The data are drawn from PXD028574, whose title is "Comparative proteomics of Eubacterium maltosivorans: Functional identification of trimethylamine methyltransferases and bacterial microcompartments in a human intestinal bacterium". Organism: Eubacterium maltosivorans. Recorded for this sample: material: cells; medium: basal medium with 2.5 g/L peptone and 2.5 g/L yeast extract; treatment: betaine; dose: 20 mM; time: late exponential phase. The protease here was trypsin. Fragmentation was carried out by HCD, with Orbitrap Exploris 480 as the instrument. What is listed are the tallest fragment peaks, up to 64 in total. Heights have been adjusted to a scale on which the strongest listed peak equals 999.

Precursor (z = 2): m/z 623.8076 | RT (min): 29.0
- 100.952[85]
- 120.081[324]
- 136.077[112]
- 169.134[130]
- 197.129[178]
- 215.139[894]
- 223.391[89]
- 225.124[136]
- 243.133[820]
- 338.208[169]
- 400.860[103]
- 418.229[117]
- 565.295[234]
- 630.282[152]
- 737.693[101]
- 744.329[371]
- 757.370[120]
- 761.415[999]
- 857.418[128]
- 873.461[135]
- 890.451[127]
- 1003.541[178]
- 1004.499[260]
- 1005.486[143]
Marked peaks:
* 630.282 = y4
* 744.329 = y5
* 857.418 = y6
* 1004.499 = y7
* 243.133 = b2
* 225.124 = b2-H2O
* 215.139 = a2
* 120.081 = Imm-F
* 136.077 = Imm-Y
Peptide: ELFINYYER
ID confidence: secure, 99%
Mods: none
Theoretical neutral mass: 1245.6030 Da
Share of listed intensity explained: 52%
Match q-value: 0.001
Stretches of unproven order: E1-L2, Y6-R9
Looks chimeric with: ELLEPVFVDGK, 2+, precursor 623.34. Ions: y4 418.229, y5 565.295, y7 761.415, y9 1003.541